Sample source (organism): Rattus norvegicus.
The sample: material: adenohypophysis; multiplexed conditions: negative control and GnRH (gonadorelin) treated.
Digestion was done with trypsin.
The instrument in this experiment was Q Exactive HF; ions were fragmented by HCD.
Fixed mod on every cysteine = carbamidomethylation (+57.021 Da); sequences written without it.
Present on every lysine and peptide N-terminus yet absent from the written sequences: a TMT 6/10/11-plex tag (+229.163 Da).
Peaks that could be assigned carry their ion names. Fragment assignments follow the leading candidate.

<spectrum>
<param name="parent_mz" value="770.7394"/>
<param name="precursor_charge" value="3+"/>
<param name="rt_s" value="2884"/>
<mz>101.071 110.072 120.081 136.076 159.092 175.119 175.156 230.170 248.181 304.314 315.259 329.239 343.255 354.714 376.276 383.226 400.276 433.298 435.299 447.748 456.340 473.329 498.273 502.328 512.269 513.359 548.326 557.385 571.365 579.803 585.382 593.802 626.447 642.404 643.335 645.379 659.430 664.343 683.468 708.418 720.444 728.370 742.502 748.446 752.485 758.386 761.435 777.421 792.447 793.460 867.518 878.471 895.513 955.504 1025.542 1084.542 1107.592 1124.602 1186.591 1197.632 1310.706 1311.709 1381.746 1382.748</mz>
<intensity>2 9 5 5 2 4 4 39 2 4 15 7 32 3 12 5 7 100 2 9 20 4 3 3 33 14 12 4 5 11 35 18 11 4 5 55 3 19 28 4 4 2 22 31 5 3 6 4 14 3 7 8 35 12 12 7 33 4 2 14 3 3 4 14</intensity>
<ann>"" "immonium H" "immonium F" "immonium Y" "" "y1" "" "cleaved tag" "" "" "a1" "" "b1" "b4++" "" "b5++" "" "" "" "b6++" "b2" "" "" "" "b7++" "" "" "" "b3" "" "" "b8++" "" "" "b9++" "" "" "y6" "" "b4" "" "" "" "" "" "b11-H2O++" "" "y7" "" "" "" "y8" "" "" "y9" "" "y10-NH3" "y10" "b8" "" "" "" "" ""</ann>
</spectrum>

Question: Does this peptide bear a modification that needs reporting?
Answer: No, nothing to report.

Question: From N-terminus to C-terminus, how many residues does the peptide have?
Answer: 18 residues.

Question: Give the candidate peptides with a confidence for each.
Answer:
* LLDHGEEYVFTLPSAYAR (99%)

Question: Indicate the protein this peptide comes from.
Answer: Oxysterol-binding protein (Osbpl10, F1LWM8), residues 582 to 599.

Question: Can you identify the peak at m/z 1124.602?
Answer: The annotation at m/z 1124.602 is y10, which stands for the last 10 residues (VFTLPSAYAR), charge 1+.